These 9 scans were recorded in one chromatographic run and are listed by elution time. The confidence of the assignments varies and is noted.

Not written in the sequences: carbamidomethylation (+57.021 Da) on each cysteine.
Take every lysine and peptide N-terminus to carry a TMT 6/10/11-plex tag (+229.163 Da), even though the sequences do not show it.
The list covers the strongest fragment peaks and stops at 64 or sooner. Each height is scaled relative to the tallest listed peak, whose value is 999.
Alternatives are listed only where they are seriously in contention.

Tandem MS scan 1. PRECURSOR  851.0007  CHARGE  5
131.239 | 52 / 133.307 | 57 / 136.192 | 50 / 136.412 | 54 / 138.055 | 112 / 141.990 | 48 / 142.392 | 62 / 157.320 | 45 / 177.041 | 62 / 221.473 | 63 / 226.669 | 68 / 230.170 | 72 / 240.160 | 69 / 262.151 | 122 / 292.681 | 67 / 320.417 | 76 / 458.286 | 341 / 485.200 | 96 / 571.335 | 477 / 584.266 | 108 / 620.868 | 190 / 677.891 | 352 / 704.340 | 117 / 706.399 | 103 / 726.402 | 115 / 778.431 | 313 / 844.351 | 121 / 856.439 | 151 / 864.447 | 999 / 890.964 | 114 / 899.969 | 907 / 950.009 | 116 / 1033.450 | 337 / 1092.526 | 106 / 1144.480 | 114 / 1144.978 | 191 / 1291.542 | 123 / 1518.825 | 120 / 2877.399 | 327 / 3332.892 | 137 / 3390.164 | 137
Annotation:
tag ion	230.170
y2+	262.151
b4++	458.286
internal PSGNE	485.200
b6++	571.335
internal PSGNEV	584.266
b7++	620.868
b8++	677.891
y6+	704.340
b9++	706.399
b10-NH3++	726.402
b11++	778.431
b13++	864.447
b14-H2O++	890.964
b14++	899.969
y9+	1033.450
y10-H2O+	1144.480
y11+	1291.542
Peptide matches:
1. AKQEPEVNGGSGDAVPSGNEVSENM(ox)EEEAENQAESR at M+2, probability 0.60
2. AKQEPEVNGGSGDAVP(ox)SGNEVSENMEEEAENQAESR at M+2, probability 0.20
From protein: Nuclear autoantigenic sperm protein (NASP, P49321)

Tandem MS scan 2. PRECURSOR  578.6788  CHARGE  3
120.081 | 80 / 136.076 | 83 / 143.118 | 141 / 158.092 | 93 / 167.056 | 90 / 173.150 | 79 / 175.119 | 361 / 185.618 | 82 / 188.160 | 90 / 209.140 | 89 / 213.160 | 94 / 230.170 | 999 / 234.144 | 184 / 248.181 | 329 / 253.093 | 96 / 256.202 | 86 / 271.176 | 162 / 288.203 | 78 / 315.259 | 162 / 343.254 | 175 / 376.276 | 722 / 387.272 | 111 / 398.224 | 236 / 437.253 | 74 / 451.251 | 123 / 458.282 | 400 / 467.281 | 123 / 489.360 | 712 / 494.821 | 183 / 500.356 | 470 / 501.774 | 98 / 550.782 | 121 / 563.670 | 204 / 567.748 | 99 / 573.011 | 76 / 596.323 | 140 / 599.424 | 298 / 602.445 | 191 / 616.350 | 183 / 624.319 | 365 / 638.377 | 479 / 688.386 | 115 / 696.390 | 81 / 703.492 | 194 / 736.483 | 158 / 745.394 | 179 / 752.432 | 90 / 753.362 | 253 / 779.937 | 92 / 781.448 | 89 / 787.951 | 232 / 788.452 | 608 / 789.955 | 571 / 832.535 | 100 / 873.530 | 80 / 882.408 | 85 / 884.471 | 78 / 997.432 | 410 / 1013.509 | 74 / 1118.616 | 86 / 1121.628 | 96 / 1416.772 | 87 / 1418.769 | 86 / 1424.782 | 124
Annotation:
tag ion	230.170
a1+	315.259
b1+	343.254
y1+	376.276
b6++	451.251
b2+	458.282
y2+	489.360
y6++	494.821
y3+	602.445
b4+	616.350
y9++	638.377
y4+	703.492
b5+	745.394
y5+	832.535
b6-NH3+	884.471
b7-NH3+	1013.509
Peptide matches:
1. IDGTERETILK at M+1, probability 0.99
Elemental formula: C70[13C]8H135N17[15N]2O24; Calculated mass: 1732.0136 Da; Bond coverage: 9 of 10

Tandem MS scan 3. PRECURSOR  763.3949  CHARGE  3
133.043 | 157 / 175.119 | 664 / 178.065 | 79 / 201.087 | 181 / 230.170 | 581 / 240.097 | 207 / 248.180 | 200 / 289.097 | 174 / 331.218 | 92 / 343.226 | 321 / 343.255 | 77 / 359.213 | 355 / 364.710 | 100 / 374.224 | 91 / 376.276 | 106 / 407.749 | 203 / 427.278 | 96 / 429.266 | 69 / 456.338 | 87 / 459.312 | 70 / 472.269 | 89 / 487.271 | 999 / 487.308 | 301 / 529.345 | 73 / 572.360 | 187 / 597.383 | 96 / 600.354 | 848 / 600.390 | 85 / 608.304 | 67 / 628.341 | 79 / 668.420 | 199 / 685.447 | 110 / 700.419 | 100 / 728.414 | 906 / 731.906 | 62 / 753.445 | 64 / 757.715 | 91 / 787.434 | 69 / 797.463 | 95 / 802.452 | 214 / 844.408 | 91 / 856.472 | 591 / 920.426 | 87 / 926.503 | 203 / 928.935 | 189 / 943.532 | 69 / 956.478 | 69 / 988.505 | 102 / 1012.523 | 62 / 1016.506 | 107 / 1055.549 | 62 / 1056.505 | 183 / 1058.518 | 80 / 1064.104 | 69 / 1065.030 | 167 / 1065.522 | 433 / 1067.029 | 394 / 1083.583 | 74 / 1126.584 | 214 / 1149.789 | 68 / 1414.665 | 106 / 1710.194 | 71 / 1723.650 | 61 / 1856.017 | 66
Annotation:
Imm-C(cam)	133.043
y1+	175.119
internal AE	201.087
tag ion	230.170
internal QC	289.097
y2+	331.218
y6++	343.226
b1+	359.213
y7++	407.749
y3-NH3+	427.278
y8++	472.269
b2+	487.271
a3+	572.360
y5-NH3+	597.383
b3+	600.354
y6-NH3+	668.420
y6+	685.447
a4+	700.419
b4+	728.414
y7-NH3+	797.463
y14++	844.408
b5+	856.472
y8-NH3+	926.503
y8+	943.532
y16-NH3++	956.478
a6+	988.505
b6+	1016.506
y9-NH3+	1055.549
y10-NH3+	1126.584
y12-NH3+	1414.665
Peptide matches:
1. EQLQQCQAEEEAGLLRR at M+1, probability 0.99
Elemental formula: C91[13C]4H160N29[15N]O33S; Calculated mass: 2286.1589 Da; Bond coverage: 11 of 16; From protein: Serine/threonine-protein kinase TAO2 (TAOK2, Q9UL54)

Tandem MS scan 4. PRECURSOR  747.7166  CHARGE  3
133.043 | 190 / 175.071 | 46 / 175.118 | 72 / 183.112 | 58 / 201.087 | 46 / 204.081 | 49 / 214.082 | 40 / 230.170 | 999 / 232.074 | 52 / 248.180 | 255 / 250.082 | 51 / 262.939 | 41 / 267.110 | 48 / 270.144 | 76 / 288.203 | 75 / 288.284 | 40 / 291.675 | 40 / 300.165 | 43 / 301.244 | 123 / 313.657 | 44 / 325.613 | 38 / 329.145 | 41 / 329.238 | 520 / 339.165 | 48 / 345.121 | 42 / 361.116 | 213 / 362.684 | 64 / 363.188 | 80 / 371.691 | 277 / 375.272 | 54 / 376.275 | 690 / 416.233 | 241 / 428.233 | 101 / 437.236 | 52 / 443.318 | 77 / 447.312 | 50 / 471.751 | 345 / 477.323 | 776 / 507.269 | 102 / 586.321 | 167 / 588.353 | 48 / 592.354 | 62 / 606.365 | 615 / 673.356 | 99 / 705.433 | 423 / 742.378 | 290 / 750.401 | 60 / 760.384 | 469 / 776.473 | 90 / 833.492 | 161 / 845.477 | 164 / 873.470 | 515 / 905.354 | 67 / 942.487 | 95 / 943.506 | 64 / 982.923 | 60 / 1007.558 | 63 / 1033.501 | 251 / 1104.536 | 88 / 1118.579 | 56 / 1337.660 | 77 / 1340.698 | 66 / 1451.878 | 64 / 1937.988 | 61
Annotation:
Imm-C(cam)	133.043
internal SS	175.071
internal AE	201.087
internal CA-CO	204.081
tag ion	230.170
internal CA	232.074
a1+	301.244
b1+	329.238
internal PCS	345.121
internal CAE	361.116
y1+	376.275
y2+	477.323
b3+	586.321
y3-H2O+	588.353
y3+	606.365
b4+	673.356
y4+	705.433
b5-H2O+	742.378
b5+	760.384
y5+	776.473
y6+	833.492
a6+	845.477
b6+	873.470
y8+	1007.558
b7+	1033.501
b8+	1104.536
y9-H2O+	1118.579
Peptide matches:
1. VPCSSLCAESSGAVETK at M+1, probability 0.99
Elemental formula: C87[13C]8H160N22[15N]2O33S2; Calculated mass: 2239.1230 Da; Bond coverage: 14 of 16; From protein: Peroxisomal ATPase PEX6 (PEX6, Q13608)

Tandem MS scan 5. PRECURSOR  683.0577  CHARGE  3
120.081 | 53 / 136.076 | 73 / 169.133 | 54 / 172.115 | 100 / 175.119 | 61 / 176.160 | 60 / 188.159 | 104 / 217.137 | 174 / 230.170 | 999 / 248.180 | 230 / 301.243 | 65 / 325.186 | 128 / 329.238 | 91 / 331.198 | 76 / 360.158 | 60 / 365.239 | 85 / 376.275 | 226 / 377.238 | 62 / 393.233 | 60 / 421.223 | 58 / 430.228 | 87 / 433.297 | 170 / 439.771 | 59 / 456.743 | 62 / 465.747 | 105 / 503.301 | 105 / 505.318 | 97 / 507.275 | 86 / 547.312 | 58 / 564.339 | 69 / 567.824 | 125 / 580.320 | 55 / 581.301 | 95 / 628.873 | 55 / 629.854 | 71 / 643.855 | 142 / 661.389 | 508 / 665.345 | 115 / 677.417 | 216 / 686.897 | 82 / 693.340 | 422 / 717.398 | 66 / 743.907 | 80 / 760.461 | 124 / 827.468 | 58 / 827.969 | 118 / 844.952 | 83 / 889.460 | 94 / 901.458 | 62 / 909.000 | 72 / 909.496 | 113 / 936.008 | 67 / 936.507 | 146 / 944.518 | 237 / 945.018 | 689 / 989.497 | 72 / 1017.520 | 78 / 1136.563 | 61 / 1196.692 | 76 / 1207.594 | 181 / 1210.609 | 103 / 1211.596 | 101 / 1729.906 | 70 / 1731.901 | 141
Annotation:
Imm-Y	136.076
tag ion	230.170
internal PVQ	325.186
y4++	331.198
a1+	365.239
y1+	376.275
b1+	393.233
y2+	433.297
b2+	507.275
y3-NH3+	547.312
y3+	564.339
b9++	643.855
y4+	661.389
a4+	665.345
y10++	677.417
b4+	693.340
y5+	760.461
y13++	827.468
y13++ isotope	827.969
b6+	889.460
b7+	1017.520
Peptide matches:
1. YNGEPVQIRVPMGK at M+1, probability 0.99
Elemental formula: C86[13C]8H154N22[15N]2O24S; Calculated mass: 2045.1498 Da; Bond coverage: 10 of 13; From protein: Villin-1 (VIL1, P09327)

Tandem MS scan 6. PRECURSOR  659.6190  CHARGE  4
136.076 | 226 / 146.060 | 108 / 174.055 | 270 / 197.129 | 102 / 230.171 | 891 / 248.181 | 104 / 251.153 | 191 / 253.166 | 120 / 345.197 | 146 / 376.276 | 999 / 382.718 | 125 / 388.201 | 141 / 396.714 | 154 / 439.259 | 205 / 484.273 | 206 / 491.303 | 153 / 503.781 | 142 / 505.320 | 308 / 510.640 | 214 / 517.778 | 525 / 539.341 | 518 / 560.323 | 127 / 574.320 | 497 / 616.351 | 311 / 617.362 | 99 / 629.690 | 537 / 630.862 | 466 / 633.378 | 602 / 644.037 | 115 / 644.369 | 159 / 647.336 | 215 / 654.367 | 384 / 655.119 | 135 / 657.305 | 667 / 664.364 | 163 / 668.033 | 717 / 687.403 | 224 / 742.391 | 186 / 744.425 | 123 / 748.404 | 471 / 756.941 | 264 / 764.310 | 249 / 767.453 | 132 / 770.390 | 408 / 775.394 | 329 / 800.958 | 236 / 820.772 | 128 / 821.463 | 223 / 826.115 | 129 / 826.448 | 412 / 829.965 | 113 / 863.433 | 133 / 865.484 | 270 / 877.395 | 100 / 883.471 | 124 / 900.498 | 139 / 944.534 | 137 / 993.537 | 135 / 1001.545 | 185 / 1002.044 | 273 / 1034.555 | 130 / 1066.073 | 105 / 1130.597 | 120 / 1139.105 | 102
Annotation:
Imm-Y	136.076
tag ion	230.171
b2++	251.153
y2++	253.166
b1+	345.197
y1+	376.276
b4-NH3++	388.201
b4++	396.714
b2-NH3+	484.273
y2+	505.320
b10+++	510.640
b6++	517.778
b7++	574.320
y3-NH3+	616.351
b13+++	629.690
b8++	630.862
y3+	633.378
b3-NH3+	647.336
prec-NH3++++	655.119
b3+	664.364
b14+++	668.033
b9++	687.403
y10++	744.425
y4+	748.404
b10-NH3++	756.941
b4-NH3+	775.394
y11++	800.958
b11-NH3++	821.463
y5+	863.433
y12++	865.484
b14++	1001.545
b14++ isotope	1002.044
b6+	1034.555
b7-NH3+	1130.597
Peptide matches:
1. DRYQIELLLRELDDQEK at M+1, probability 0.99
Elemental formula: C110[13C]8H194N28[15N]2O37; Calculated mass: 2633.4430 Da; Bond coverage: 15 of 16; From protein: Periplakin (PPL, O60437)

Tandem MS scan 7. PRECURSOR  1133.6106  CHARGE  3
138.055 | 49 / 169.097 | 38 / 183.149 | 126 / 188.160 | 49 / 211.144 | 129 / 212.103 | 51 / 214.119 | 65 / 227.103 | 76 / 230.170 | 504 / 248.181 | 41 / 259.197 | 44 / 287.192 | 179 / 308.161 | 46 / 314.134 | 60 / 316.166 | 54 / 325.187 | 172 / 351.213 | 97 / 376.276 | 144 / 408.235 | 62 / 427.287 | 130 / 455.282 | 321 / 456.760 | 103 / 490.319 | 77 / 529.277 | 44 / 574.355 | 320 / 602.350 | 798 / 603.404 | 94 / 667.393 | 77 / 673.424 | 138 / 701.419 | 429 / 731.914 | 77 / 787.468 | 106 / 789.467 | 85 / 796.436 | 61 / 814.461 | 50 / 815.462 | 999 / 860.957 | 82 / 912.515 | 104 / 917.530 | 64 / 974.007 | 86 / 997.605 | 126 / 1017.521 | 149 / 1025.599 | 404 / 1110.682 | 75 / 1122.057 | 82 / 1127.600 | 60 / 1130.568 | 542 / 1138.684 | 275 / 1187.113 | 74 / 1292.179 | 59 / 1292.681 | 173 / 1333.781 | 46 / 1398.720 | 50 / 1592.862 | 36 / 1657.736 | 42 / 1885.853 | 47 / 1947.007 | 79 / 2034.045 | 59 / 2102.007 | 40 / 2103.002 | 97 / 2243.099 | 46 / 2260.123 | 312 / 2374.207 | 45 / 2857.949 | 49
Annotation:
internal PA	169.097
internal PL-CO	183.149
internal PL	211.144
internal NP	212.103
internal VN	214.119
internal PE	227.103
tag ion	230.170
a1+	259.197
b1+	287.192
internal PES	314.134
internal PAF	316.166
internal NPL	325.187
y1+	376.276
a3+	427.287
b3+	455.282
y2+	490.319
internal PAFVN	529.277
a4+	574.355
b4+	602.350
y3+	603.404
y9++	667.393
a5+	673.424
b5+	701.419
y10++	731.914
a6+	787.468
y5+	789.467
y11++	796.436
b6+	815.462
y12++	860.957
b7+	912.515
y6+	917.530
y14++	974.007
a8+	997.605
y15++	1017.521
b8+	1025.599
a9+	1110.682
y17-NH3++	1122.057
prec-NH3+++	1127.600
y17++	1130.568
b9+	1138.684
y18++	1187.113
y20++	1292.179
y20++ isotope	1292.681
y9+	1333.781
y14+	1947.007
y15+	2034.045
y17-NH3+	2243.099
y17+	2260.123
Peptide matches:
1. GPAFVNPLIPESPEEEELFRQGELNK at M+1, probability 0.99
Elemental formula: C148[13C]8H243N35[15N]2O47; Calculated mass: 3396.7971 Da; Bond coverage: 19 of 25; From protein: Acyl-coenzyme A thioesterase 9, mitochondrial (ACOT9, Q9Y305)

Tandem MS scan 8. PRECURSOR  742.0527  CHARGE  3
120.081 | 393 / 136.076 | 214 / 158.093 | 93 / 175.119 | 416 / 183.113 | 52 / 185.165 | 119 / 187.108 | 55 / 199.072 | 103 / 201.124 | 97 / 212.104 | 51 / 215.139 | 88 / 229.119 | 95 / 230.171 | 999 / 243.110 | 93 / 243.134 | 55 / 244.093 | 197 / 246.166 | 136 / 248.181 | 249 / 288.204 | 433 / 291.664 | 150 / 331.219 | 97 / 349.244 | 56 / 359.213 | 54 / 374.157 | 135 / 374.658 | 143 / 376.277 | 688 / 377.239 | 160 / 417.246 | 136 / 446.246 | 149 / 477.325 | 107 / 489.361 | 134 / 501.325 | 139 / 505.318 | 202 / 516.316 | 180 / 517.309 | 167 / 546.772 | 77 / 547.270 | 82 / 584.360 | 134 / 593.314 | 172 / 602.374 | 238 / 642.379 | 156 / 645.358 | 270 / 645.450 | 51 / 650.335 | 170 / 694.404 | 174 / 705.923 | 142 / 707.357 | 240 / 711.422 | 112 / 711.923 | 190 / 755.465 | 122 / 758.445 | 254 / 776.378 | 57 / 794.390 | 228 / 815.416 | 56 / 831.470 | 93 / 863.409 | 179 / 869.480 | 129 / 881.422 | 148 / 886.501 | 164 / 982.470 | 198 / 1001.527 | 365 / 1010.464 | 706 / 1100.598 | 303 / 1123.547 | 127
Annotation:
Imm-F	120.081
y1-NH3+	158.093
y1+	175.119
internal EV-CO	201.124
internal EI-CO	215.139
internal EV	229.119
tag ion	230.171
internal EI	243.134
internal DQ	244.093
y2+	288.204
a1+	331.219
b1+	359.213
y3+	417.246
b2+	446.246
y4+	516.316
b3+	593.314
y5+	645.358
b4+	650.335
b5+	707.357
y6+	758.445
b6-H2O+	776.378
b6+	794.390
b7-H2O+	863.409
y7-NH3+	869.480
b7+	881.422
y7+	886.501
a8+	982.470
y8+	1001.527
b8+	1010.464
y9+	1100.598
b9+	1123.547
Peptide matches:
1. ESFGGSSEIVDQLEVEIR at M+1, probability 0.99
Elemental formula: C93[13C]4H156N23[15N]O35; Calculated mass: 2222.1269 Da; Bond coverage: 17 of 17; From protein: Olfactomedin-4 (OLFM4, Q6UX06)

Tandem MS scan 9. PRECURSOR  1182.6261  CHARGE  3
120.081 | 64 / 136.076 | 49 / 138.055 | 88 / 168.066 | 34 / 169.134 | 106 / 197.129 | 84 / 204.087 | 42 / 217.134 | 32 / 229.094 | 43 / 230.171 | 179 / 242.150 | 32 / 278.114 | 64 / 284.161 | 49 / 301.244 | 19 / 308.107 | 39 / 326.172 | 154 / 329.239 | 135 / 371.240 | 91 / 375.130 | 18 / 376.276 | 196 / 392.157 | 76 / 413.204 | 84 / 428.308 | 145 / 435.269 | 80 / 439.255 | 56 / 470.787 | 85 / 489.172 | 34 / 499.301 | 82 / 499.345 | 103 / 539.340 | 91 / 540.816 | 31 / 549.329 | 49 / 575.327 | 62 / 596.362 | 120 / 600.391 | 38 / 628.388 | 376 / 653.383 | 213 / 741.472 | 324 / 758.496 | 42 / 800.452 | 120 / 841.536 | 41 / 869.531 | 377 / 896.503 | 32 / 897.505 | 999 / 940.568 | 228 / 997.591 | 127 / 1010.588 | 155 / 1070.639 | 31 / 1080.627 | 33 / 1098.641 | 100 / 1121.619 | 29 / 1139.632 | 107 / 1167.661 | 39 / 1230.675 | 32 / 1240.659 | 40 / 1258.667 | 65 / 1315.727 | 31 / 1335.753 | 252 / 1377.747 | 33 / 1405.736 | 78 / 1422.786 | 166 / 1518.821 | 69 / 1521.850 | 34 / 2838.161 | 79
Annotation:
Imm-F	120.081
Imm-Y	136.076
internal PV-CO	169.134
internal PV	197.129
internal NN	229.094
tag ion	230.171
internal LQ	242.150
internal NY	278.114
internal VSP	284.161
a1+	301.244
internal CF	308.107
internal PVE	326.172
b1+	329.239
y1+	376.276
internal NNY	392.157
internal SPVE	413.204
b2+	428.308
internal PVEL	439.255
b3+	499.345
y2+	539.340
y3+	596.362
a4+	600.391
b4+	628.388
y4+	653.383
b5+	741.472
y5+	800.452
a6+	841.536
b6+	869.531
y6+	897.505
b7+	940.568
b8+	997.591
y7+	1010.588
a9+	1070.639
b9-H2O+	1080.627
b9+	1098.641
y8-H2O+	1121.619
y8+	1139.632
a10+	1230.675
b10-H2O+	1240.659
b10+	1258.667
y10+	1335.753
a11+	1377.747
b11+	1405.736
y11+	1422.786
b12+	1518.821
y12+	1521.850
Peptide matches:
1. VVAELQAGTCFINNYNVSPVELPFGGYK at M+1, probability 0.95
Elemental formula: C157[13C]8H252N36[15N]2O46S; Calculated mass: 3543.8478 Da; Bond coverage: 23 of 27; From protein: 4-trimethylaminobutyraldehyde dehydrogenase (ALDH9A1, P49189)

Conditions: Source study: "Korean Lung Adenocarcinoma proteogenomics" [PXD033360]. In terms of species, the sample is from Homo sapiens. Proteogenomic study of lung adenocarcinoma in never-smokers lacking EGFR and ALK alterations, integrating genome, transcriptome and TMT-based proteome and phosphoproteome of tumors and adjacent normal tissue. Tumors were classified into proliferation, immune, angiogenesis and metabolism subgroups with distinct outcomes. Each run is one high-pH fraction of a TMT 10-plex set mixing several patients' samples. Sample details: material: lung tissue; clinical group: never-smoker lung adenocarcinoma without EGFR or ALK alteration; extract: tryptic peptides, high-pH reversed-phase fraction, global proteome; fraction: 13. Peptides were generated by digestion with trypsin. Data were collected with HCD fragmentation on Q Exactive.